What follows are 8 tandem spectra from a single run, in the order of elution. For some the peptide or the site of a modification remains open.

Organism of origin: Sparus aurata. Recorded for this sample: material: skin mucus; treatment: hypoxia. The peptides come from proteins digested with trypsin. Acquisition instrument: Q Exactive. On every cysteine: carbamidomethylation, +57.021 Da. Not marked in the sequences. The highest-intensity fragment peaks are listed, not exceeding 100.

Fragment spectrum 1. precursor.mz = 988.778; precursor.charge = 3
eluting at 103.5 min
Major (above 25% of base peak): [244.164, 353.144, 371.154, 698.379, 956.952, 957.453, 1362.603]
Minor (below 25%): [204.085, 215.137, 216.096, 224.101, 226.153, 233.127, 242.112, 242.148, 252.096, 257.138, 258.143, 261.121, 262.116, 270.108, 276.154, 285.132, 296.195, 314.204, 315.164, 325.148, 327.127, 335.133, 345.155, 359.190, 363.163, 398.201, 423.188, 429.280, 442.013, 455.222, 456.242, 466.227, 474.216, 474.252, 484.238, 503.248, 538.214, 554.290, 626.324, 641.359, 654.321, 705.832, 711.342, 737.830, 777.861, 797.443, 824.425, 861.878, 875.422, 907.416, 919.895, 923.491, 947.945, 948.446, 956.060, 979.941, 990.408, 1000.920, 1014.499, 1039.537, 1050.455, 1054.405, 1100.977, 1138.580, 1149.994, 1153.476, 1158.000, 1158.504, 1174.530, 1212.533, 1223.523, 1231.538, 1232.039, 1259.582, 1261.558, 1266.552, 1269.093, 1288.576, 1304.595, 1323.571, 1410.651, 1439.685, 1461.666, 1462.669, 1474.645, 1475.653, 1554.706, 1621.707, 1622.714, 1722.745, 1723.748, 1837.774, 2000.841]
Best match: EGTTLFNTVYDTCVTSCGCVGPDGKPK with an M+1 precursor
Posterior probability: 70%
Runners-up: EGTTLFN(deam)TVYDTCVTSCGCVGPDGKPK, 20%
Deamidation and a 13C precursor both add about 1 Da.
Peak annotations (top candidate): y2 (244.164), b4-H2O (371.154), y7 (698.379), y13 (1362.603), y22++ 13C (1232.039), y12 (1261.558), y4 (429.280), y21++ 13C (1158.504), y10 (1014.499), y18++ (1000.920), b5-H2O (484.238), b3-H2O (270.108), y11 (1174.530), y6 (641.359), y22++ (1231.538), internal-FNT-H2O (345.155), y15 13C (1622.714), y19++ (1050.455), y18 (2000.841), y14 13C (1462.669), y8 (797.443), y17 (1837.774), y14 (1461.666), internal-GPDG (327.127), internal-FNT (363.163), y21++ (1158.000), y16 13C (1723.748), y2-H2O (226.153), y15 (1621.707), y16 (1722.745), y16++ (861.878), internal-NTV (315.164), internal-PDGK (398.201), y20++ (1100.977)

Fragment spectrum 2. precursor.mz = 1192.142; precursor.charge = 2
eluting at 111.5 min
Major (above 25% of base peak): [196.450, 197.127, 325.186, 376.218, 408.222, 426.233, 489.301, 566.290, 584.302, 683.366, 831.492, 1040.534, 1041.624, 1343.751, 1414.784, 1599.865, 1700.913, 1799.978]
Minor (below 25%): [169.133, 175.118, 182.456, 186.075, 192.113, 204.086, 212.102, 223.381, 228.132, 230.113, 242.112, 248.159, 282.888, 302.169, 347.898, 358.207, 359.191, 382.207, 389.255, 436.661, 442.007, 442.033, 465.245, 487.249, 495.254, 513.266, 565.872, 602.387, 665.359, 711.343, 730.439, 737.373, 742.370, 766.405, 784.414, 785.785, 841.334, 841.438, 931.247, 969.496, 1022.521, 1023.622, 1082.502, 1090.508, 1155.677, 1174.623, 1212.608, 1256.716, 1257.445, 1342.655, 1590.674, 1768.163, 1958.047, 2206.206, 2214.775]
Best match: PVQTSAVTGQASTNPLTQIIQTK
Posterior probability: 99%
Runners-up: none close
Peak annotations: b3 (325.186), y16 (1700.913), y9 (1041.624), y12 (1343.751), y15 (1599.865), b6-H2O (566.290), y13 (1414.784), b7 (683.366), b6 (584.302), y4 (489.301), b4 (426.233), y7 (831.492), y3 (376.218), b11 (1040.534), b2 (197.127), y17 (1799.978), b4-H2O (408.222), y5 (602.387), a2 (169.133), b5-H2O (495.254), y19 (1958.047), y10 (1155.677), b7-H2O (665.359), y3-NH3 (359.191), y2 (248.159), y11 (1256.716), b14 (1342.655), y3-H2O (358.207), b10 (969.496), y6 (730.439), b9 (841.438), internal-QT (230.113), internal-NP (212.102), b8 (784.414), b8-H2O (766.405), b11-H2O (1022.521), internal-VQ (228.132), y9-H2O (1023.622), b5 (513.266)

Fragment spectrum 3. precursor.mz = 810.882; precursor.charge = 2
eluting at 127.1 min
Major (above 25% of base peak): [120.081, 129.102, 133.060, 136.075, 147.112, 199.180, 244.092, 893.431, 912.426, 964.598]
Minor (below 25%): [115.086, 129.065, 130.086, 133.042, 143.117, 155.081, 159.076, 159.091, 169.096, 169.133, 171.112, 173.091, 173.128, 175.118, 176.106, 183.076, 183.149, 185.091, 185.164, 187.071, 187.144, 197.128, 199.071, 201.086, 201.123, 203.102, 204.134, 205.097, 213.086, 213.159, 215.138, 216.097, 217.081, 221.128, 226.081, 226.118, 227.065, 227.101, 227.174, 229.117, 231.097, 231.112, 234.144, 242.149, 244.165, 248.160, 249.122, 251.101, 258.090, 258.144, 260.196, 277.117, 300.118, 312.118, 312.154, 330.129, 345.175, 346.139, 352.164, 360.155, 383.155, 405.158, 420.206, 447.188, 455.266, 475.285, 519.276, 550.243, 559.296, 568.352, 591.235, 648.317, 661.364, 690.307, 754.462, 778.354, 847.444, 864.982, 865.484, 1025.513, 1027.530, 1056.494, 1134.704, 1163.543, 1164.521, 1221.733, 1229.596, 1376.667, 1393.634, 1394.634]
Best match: DQFGFITYEVGESK with an M+1 precursor
Posterior probability: 99%
Runners-up: none close
Peak annotations: imm. F (120.081), y1-H2O (129.102), b2 (244.092), imm. Y (136.075), y1 (147.112), y8 (912.426), y1-NH3 (130.086), b2-NH3 (227.065), y9 (1025.513), y2 (234.144), y4 (420.206), y5 (519.276), y11 (1229.596), a2 (216.097), b2-H2O (226.081), y6 (648.317), y3-H2O (345.175), internal-FGF (352.164), y12 (1376.667)

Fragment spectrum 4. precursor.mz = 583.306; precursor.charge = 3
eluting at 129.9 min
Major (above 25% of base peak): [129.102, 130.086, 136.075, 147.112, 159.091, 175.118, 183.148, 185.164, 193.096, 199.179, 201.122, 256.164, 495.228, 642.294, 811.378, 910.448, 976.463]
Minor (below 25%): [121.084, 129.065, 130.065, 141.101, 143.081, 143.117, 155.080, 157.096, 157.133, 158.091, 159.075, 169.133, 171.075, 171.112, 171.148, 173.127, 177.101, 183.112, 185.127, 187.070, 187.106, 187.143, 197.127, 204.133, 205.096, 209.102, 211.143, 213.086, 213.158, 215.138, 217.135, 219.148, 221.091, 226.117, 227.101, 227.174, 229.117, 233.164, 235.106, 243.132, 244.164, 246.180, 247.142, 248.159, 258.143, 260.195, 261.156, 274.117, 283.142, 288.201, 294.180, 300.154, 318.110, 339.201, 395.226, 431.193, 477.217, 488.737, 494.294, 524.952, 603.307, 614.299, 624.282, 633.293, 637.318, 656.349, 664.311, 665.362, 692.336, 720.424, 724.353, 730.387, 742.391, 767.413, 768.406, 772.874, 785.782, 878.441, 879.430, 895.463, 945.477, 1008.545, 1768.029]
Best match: HASAAGFPLQSWVFTK with an M+1 precursor
Posterior probability: 99%
Runners-up: none close
Peak annotations: y1-H2O (129.102), y1 (147.112), b7 (642.294), b6 (495.228), y1-NH3 (130.086), imm. W (159.091), y3 (395.226), y7 (895.463), a7 (614.299), b2 (209.102), y4 (494.294), y2 (248.159), b7-H2O (624.282), internal-PLQ (339.201), y7-NH3 (878.441), y8 (1008.545), b6-H2O (477.217)

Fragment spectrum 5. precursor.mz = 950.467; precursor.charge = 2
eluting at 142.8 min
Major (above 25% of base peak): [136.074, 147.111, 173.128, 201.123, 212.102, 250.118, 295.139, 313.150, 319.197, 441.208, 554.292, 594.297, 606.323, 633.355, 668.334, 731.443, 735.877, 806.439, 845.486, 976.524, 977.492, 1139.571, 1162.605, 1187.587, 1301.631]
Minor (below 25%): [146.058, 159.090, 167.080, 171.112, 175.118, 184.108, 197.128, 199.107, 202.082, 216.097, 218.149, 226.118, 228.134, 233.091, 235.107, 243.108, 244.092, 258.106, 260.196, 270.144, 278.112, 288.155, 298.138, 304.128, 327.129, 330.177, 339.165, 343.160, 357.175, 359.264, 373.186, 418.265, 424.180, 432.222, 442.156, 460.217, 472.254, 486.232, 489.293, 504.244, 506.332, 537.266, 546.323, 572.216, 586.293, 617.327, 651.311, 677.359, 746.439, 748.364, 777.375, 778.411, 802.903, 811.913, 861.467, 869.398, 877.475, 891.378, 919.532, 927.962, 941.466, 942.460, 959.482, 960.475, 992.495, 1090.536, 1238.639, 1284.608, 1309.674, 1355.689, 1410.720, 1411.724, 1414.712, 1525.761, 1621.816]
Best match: NYPNTFWMNPQFVIK with an M+1 precursor
Posterior probability: 95%
Runners-up: none close
Peak annotations: internal-PNT (313.150), y6 (731.443), a2 (250.118), y9 (1162.605), imm. Y (136.074), y8 (976.524), y1 (147.111), internal-PNT-H2O (295.139), y7 (845.486), y10 (1309.674), y2 (260.196), internal-PQFV (472.254), internal-PNTF (460.217), internal-PQF (373.186), y11 13C (1411.724), imm. W (159.090), b2 (278.112), y4 (506.332), y11 (1410.720), y13 (1621.816), y3 (359.264), y13-NH3++ (802.903)

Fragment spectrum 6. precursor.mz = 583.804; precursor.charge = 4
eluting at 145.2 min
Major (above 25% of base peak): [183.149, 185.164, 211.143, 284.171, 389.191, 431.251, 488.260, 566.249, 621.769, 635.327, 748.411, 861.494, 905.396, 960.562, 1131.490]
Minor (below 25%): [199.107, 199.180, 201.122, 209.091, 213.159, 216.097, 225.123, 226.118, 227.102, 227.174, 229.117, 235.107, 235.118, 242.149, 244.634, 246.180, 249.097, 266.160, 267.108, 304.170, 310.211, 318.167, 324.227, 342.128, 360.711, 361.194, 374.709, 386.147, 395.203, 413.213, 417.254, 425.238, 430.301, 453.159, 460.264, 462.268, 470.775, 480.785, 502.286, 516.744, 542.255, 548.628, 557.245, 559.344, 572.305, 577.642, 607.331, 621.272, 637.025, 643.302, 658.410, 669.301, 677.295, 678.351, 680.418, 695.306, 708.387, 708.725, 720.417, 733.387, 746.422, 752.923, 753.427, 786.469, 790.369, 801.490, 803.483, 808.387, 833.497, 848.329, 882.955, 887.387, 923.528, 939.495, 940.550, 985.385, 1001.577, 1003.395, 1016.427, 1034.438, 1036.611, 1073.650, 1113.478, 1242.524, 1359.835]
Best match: PGPHVFLLVLQPEDFTEEHK
Posterior probability: 99%
Runners-up: none close
Peak annotations: b8 (861.494), y9 (1131.490), b7 (748.411), b9 (960.562), b6 (635.327), y7 (905.396), y9++ (566.249), internal-LV-CO (185.164), b5 (488.260), y2 (284.171), b8++ (431.251), b4 (389.191), y10-NH3++ (621.769), internal-LQ (242.149), y5 (643.302), internal-PED (342.128), y6 (790.369), b7++ (374.709), internal-LV (213.159), internal-PE-CO (199.107), y10-H2O++ (621.272), b6++ (318.167), internal-QP (226.118), internal-PE (227.102), b9++ (480.785), y8 (1034.438), a7 (720.417), a5 (460.264), y4 (542.255), y2-H2O (266.160), a8 (833.497), internal-PE-H2O (209.091), internal-LL (227.174), y10-NH3 (1242.524), y9-H2O (1113.478), a4 (361.194), y3 (413.213), b10 (1073.650), y8-H2O (1016.427), a6 (607.331), y3-H2O (395.203), internal-PH (235.118), internal-EH-H2O (249.097), b5++ (244.634), internal-LL-CO (199.180), y7-H2O (887.387), y9-H2O++ (557.245), internal-EH (267.108)

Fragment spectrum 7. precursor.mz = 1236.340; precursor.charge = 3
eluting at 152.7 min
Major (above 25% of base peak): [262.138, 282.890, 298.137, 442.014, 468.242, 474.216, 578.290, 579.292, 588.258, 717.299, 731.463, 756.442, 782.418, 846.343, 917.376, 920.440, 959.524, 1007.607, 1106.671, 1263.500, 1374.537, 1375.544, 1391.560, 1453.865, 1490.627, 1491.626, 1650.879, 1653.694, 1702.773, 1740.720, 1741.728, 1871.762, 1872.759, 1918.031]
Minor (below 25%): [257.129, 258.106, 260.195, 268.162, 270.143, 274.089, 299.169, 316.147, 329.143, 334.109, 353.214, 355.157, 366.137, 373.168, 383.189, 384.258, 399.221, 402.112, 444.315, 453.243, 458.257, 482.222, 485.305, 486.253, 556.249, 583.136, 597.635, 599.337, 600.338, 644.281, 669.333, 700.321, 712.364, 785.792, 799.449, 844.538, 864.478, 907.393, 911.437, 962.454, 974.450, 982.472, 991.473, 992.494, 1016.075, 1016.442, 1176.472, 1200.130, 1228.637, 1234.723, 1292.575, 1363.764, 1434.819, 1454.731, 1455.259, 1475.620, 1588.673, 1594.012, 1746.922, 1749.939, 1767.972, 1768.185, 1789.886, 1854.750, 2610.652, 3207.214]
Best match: LLRLGGGMPGLGQGPPTDAPAVDTAEQVYISSLALLK with an M+1 precursor
Posterior probability: 85%
Runners-up: none of these, 15%
Peak annotations: y9 (1007.607), y18 (1918.031), y10 (1106.671), y7 (731.463), y18++ (959.524), y15 (1650.879), y8 (844.538), y11 (1234.723), y13 (1434.819), y23++ (1200.130), y29++ (1454.731), y12 (1363.764), y16 (1749.939), y2 (260.195), y24++ (1228.637), y4 (444.315)

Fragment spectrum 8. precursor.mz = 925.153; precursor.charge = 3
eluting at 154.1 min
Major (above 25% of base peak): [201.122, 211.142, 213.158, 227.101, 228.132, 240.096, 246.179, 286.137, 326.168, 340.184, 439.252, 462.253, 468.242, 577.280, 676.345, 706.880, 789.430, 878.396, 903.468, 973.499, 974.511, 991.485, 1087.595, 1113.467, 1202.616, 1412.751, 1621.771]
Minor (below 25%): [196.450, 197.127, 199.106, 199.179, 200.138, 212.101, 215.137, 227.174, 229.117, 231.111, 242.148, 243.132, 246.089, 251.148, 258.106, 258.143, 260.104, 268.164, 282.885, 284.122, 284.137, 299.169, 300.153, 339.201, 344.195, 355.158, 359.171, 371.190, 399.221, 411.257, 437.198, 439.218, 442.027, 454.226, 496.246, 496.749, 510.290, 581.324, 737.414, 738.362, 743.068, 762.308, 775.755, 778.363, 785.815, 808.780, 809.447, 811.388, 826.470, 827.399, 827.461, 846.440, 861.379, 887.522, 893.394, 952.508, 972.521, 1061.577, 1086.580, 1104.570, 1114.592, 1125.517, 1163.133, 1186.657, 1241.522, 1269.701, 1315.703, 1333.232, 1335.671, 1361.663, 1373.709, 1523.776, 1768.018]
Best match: VLGESFMNIIEQPLDLANIVDSEVK
Posterior probability: 90%
Runners-up: none close
Peak annotations: internal-PLD (326.168), y13 (1412.751), b9 (991.485), y9 (974.511), y11 (1202.616), y8 (903.468), y6 (676.345), y10 (1087.595), internal-PLDL (439.252), y2 (246.179), y13++ (706.880), b8 (878.396), internal-EQ-H2O (240.096), y4 (462.253), internal-LD-CO (201.122), y7 (789.430), b5-H2O (468.242), internal-NI (228.132), y5 (577.280), b2 (213.158), internal-PL (211.142), internal-IE (243.132), internal-EQ (258.106), internal-LAN (299.169), b12 (1361.663), internal-II-CO (199.179), y12 (1315.703), internal-II (227.174), internal-MN (246.089), internal-IEQ (371.190), internal-NI-CO (200.138), b10 (1104.570), b8-NH3 (861.379), internal-LGE (300.153), y14-NH3 (1523.776), b4 (399.221), internal-QPL (339.201), internal-PLDLA (510.290), internal-EQP (355.158), internal-QPLD (454.226), internal-IE-CO (215.137), internal-MNI (359.171), internal-LD (229.117)